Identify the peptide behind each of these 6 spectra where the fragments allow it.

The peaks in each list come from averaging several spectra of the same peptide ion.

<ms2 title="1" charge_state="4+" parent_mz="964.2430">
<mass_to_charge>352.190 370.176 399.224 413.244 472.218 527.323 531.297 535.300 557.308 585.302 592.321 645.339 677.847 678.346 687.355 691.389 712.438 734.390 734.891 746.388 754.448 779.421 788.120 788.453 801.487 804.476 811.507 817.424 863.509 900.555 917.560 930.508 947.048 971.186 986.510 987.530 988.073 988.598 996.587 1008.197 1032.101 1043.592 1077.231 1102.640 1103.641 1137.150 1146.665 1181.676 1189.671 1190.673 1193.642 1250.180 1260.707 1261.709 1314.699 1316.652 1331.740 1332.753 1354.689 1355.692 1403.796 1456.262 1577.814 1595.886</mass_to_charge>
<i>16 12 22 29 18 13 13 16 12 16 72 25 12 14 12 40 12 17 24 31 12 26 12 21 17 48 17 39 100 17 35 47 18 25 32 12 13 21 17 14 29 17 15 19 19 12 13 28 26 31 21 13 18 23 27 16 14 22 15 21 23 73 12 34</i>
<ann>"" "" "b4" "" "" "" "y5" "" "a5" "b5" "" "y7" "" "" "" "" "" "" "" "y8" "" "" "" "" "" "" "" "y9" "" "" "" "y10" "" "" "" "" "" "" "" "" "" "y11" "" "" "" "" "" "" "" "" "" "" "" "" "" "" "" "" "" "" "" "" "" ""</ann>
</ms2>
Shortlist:
- DLIGWIDQPSVELSN[+0.9840]ALMHHPDIN[+0.9840]LILATGGPGMVK, 0.55
- DLIGWIDQ[+0.9840]PSVELSN[+0.9840]ALMHHPDINLILATGGPGMVK, 0.05

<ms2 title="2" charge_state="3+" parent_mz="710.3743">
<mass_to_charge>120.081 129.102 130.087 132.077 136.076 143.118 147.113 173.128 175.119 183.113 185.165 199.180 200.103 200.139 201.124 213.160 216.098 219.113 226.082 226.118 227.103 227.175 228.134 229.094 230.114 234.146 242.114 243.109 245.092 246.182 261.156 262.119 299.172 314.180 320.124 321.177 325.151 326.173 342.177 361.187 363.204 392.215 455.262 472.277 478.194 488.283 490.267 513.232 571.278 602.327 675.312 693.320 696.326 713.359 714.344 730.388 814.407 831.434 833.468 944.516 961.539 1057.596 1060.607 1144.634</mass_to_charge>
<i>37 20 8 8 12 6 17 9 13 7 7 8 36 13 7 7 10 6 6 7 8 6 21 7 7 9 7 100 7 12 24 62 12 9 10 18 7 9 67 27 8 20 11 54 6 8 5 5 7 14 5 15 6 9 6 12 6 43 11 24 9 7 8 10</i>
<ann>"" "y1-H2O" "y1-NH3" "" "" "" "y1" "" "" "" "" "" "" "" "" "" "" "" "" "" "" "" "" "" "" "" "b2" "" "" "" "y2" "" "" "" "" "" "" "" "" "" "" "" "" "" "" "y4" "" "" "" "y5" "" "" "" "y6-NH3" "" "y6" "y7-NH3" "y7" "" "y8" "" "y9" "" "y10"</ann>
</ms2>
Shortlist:
- [+42.0106]-AQVIN[+0.9840]TN[+0.9840]SLSLITQNNINK, 0.40
- [+42.0106]-AQ[+0.9840]VINTN[+0.9840]SLSLITQNNINK, 0.30
- [+42.0106]-AQ[+0.9840]VIN[+0.9840]TNSLSLITQNNINK, 0.25

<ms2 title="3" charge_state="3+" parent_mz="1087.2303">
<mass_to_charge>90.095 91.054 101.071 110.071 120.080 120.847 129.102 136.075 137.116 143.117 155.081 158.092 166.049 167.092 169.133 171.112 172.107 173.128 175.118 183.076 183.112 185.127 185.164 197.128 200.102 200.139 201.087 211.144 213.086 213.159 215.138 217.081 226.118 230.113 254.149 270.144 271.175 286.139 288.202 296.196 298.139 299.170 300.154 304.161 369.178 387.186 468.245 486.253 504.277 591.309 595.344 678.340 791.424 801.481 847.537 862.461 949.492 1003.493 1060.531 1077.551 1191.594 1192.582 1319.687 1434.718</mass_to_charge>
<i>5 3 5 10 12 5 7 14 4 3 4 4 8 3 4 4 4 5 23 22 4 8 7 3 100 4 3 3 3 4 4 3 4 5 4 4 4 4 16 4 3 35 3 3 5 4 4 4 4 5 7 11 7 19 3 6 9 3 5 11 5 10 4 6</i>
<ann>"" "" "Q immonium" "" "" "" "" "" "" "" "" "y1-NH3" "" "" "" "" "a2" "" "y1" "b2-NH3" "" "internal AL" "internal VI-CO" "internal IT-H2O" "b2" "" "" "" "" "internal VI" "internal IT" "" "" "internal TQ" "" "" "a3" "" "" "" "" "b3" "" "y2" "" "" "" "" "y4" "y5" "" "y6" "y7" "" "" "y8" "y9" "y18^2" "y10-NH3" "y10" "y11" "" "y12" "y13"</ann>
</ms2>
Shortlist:
- AQVINTNSLSLITQN[+0.9840]NIN[+0.9840]KNQSALSSSIER, 0.40
- AQVINTNSLSLITQNN[+0.9840]IN[+0.9840]KNQSALSSSIER, 0.30
- AQVIN[+0.9840]TNSLSLITQNNIN[+0.9840]KNQSALSSSIER, 0.05
- AQVINTN[+0.9840]SLSLITQNNIN[+0.9840]KNQSALSSSIER, 0.05

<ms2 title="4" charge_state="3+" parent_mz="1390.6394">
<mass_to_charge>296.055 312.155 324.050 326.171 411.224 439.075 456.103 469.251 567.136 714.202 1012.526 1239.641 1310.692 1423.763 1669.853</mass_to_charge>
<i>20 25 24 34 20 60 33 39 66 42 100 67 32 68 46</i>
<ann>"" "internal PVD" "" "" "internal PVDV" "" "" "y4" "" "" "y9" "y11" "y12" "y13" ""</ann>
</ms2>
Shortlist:
- C[+57.0215]M[+15.9949]DQFPVDVYQGGAGTSVNM[+15.9949]NTNEVLANIGLELMGHQK, 0.60

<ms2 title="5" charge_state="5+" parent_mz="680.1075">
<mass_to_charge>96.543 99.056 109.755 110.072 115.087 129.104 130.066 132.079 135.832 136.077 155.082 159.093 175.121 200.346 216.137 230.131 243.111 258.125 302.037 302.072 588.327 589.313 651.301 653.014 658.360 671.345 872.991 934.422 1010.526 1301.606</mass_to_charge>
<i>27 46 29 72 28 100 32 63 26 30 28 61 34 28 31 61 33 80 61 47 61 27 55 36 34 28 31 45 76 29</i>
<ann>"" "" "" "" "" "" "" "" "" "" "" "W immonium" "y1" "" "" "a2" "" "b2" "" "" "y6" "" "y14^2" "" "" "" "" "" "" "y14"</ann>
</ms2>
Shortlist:
- AWNQPGNNGQDRDPWGSSKPGGNSEGN[+0.9840]GNKGGR, 0.50

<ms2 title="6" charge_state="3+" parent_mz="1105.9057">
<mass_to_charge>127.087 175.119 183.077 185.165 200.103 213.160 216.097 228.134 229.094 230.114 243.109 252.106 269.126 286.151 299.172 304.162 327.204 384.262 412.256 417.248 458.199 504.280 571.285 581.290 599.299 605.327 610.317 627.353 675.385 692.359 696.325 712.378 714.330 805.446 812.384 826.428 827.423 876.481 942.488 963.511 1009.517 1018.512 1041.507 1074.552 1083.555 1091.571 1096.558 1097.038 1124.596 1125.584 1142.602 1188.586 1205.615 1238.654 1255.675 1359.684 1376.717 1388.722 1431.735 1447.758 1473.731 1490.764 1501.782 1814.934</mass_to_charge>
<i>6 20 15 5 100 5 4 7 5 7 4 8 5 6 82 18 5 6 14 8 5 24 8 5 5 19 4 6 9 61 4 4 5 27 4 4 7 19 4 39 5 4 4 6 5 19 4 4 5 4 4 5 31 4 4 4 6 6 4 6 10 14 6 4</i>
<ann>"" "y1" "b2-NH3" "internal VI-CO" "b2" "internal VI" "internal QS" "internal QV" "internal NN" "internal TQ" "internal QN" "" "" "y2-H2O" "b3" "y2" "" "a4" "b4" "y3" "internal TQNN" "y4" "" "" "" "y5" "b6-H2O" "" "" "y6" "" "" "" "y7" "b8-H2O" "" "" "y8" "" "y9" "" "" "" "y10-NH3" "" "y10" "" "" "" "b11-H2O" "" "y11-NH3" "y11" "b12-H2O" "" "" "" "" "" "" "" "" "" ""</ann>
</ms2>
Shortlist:
- AQVIN[+0.9840]TN[+0.9840]SLSLITQNNINK[+42.0106]NQSALSTSIER, 0.90

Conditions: The biological material was derived from Escherichia coli. Frag. method: HCD.